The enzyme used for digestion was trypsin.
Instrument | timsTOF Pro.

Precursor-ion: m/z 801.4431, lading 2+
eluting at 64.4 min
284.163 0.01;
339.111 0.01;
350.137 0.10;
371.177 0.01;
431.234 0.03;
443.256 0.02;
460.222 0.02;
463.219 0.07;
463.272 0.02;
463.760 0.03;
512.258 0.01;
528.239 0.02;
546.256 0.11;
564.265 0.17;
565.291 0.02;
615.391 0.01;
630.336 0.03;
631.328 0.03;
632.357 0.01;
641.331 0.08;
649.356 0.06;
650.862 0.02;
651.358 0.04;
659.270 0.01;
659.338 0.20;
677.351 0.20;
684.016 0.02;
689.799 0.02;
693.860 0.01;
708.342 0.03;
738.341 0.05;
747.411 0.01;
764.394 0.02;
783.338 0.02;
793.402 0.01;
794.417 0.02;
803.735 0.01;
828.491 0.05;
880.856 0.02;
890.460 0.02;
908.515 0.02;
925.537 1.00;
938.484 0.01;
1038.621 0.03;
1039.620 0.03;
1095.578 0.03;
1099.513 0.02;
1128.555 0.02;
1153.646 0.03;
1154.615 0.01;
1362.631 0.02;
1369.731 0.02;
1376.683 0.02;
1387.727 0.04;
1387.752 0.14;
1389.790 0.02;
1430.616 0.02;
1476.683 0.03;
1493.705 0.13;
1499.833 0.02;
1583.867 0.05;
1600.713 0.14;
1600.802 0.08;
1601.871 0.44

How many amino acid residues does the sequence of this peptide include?
Residues: 14.

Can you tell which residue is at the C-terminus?
K, that is, lysine.

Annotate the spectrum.
y7 (828.491), y8 (925.537), y8++ (463.272), y9 (1038.621), y10 (1153.646), y11++ (650.862), y12 (1387.752), b5 (564.265), b6 (677.351), b10 (1128.555), y8-NH3 (908.515), y12-H2O (1369.731), b3-H2O (284.163), b4-H2O (431.234), b5-H2O (546.256), b6-H2O (659.338), a6 (649.356), precursor (1601.871), SFD internal (350.137), ISFD internal (463.219), y9 M+1 (1039.620)

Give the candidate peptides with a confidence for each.
TISFDIPPQEILTK
Certainty: 99%